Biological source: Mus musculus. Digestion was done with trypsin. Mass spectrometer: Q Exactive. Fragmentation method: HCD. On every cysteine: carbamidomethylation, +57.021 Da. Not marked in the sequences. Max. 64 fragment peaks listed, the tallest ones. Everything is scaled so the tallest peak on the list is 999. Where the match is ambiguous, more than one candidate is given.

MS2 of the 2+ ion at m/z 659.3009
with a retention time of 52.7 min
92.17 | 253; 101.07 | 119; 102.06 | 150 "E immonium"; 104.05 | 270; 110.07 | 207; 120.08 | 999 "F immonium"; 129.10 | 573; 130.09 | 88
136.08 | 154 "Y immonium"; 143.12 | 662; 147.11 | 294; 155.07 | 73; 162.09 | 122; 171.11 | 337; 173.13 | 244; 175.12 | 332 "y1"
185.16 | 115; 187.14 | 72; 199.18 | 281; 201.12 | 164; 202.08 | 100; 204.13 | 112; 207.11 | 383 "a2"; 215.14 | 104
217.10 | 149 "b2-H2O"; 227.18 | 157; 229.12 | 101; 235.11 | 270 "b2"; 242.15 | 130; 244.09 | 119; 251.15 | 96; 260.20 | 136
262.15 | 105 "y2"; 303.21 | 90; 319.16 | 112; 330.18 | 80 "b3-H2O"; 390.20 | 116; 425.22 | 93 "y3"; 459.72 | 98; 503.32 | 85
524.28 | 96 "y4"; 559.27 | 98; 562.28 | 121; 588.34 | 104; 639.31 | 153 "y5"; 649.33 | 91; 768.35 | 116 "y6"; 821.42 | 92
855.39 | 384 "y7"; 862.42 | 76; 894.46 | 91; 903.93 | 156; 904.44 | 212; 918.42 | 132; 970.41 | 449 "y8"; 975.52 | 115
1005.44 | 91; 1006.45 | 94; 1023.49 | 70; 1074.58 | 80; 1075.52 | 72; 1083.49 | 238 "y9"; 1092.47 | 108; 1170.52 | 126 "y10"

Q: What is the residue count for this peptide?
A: Peptide length = 11 residues.

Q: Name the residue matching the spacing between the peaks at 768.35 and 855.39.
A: Subtraction gives 87.04, which matches the residue mass of serine (S) (87.03).

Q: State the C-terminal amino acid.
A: Arginine (R)

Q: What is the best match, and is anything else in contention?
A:
1. FSLDSEDVYSR	0.99

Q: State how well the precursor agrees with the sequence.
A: -0.9 ppm, based on a calculated m/z of 659.3015.